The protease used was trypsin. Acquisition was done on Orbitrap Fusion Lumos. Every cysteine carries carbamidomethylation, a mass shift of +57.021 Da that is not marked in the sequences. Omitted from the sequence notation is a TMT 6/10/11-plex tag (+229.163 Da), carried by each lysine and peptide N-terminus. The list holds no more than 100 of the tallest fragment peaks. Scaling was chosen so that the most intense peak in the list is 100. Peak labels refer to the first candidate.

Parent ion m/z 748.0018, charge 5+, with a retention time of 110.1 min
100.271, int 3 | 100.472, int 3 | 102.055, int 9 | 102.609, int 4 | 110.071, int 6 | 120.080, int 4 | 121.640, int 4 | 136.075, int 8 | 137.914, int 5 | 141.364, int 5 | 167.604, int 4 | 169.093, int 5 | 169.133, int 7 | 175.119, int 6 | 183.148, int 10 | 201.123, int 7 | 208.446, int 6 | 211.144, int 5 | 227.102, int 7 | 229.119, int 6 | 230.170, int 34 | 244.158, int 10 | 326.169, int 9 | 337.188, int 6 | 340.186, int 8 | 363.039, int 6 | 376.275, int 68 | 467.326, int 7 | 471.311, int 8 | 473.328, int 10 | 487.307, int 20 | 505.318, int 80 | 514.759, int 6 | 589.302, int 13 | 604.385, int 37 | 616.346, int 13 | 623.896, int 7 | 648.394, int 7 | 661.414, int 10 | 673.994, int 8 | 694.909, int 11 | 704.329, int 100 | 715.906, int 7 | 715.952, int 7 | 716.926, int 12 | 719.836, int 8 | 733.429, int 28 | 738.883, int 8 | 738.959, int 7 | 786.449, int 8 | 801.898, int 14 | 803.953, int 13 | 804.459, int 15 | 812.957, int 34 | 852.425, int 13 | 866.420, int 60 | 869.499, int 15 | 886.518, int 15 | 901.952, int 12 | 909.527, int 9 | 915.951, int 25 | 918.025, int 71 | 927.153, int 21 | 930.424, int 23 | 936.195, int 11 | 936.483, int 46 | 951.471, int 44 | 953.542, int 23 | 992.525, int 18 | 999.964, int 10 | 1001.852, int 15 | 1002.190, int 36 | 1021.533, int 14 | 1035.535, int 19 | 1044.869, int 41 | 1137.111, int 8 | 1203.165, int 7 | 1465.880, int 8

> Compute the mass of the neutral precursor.
Applying (m/z − 1.00728) × 5 yields 3734.973 Da.

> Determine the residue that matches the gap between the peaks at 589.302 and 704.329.
The interval measures 115.027 and matches aspartate (D), residue mass 115.027.

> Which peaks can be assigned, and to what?
376.28 -> y(1), 505.32 -> y(2), 604.39 -> y(3), 733.43 -> y(4), 648.39 -> y(9)^2, 812.96 -> y(12)^2, 869.50 -> y(13)^2, 918.03 -> y(14)^2, 953.54 -> y(15)^2, 936.20 -> y(21)^3, 589.30 -> b(3), 704.33 -> b(4), 930.42 -> b(6), 801.90 -> b(10)^2, 866.42 -> b(11)^2, 915.95 -> b(12)^2, 951.47 -> b(13)^2, 936.48 -> b(21)^3, 1001.85 -> b(23)^3, 1044.87 -> b(24)^3, 487.31 -> y(2)-18, 244.16 -> y(2)-18^2, 803.95 -> y(12)-18^2, 183.15 -> int PL-28, 201.12 -> int EV-28, 211.14 -> int PL, 227.10 -> int PE, 229.12 -> int EV, 326.17 -> int PVE, 340.19 -> int PLE, 616.35 -> int EEK, 102.06 -> immonium E, 230.17 -> cleaved tag, 804.46 -> y(12)-18^2 M+1, 1002.19 -> b(23)^3 M+1

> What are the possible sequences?
ETEDPEGEEKEVAPLEAERPLPVEVEK [0.99]